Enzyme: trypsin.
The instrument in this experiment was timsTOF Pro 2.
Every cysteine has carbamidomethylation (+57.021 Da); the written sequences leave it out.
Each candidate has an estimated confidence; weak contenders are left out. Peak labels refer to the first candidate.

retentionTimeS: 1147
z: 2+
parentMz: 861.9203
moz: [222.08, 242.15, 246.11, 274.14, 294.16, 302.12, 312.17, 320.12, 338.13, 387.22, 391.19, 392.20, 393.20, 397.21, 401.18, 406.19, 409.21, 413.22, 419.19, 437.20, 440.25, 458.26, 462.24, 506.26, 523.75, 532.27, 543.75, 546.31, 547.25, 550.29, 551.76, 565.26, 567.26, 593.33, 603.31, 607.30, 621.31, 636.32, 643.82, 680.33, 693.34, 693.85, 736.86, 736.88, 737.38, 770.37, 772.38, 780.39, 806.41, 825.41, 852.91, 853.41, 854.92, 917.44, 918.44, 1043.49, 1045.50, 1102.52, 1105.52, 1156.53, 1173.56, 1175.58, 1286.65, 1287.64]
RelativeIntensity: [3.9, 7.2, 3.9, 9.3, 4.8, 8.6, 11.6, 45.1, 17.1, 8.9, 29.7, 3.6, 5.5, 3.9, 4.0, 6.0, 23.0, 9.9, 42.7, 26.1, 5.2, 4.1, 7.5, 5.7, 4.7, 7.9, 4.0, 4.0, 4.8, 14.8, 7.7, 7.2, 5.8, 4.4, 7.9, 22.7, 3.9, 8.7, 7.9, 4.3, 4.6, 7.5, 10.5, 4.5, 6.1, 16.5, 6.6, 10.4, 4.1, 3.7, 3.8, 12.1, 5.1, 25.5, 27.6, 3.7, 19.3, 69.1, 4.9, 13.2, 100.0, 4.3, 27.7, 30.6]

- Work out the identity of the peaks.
  m/z 312.17: y2 +HR
m/z 607.30: y5 +GHT
m/z 770.37: y6 +Y
m/z 917.44: y7 +F
m/z 1045.50: y8 +Q
m/z 1102.52: y9 +G
m/z 551.76: y9++
m/z 1286.65: y11 +IA
m/z 643.82: y11++
m/z 736.88: y13++ +SV
m/z 780.39: y14++ +S
m/z 338.13: b3 +YSS
m/z 437.20: b4 +V
m/z 550.29: b5 +I
m/z 621.31: b6 +A
m/z 806.41: b8 +GQ
m/z 1173.56: b11 +FYG
m/z 294.16: y2-H2O
m/z 320.12: b3-H2O
m/z 419.19: b4-H2O
m/z 532.27: b5-H2O
m/z 603.31: b6-H2O
m/z 1156.53: b11-NH3
m/z 409.21: a4
m/z 593.33: a6
m/z 852.91: prec-H2O++
m/z 853.41: prec-NH3++
m/z 387.22: internal SSVI
m/z 737.38: y13++ 13C
m/z 918.44: y7 13C
m/z 1287.64: y11 13C

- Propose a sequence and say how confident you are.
  YSSVIAGQFYGHTHR (confident)

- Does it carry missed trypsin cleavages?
  Missed sites: 0.

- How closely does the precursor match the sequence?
  -0.8 ppm, based on a calculated m/z of 861.9210.